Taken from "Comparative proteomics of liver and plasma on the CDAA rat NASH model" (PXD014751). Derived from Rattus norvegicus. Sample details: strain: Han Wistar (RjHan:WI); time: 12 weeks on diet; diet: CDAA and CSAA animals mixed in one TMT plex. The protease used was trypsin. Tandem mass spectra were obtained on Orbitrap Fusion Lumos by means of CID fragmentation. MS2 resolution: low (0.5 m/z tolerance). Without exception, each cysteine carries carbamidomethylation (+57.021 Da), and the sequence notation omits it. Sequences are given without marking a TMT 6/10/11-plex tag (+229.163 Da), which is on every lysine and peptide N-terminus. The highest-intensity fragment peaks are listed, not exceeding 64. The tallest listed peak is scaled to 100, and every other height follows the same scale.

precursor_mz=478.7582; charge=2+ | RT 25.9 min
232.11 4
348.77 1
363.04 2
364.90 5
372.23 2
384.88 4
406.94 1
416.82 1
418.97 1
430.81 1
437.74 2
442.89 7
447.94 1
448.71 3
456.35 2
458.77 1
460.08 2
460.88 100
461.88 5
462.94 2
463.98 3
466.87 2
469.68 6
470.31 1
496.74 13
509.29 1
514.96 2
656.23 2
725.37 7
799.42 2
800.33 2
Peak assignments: 232.11 is y2; 725.37 is b5; 469.68 is prec-H2O++
Potential peptides: {"AAHSEGR": "very likely"}
Modifications: only the fixed ones
Chemical formula: C36[13C]4H66N13[15N]O13
Calculated monoisotopic mass: 955.5038 Da
Precursor error: -2.1 ppm
Intensity explained: 9%
Cleavages seen: 1 of 6
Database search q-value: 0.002
Measured neutral mass: 955.502 Da
Order not shown by the fragments: A1-E5, G6-R7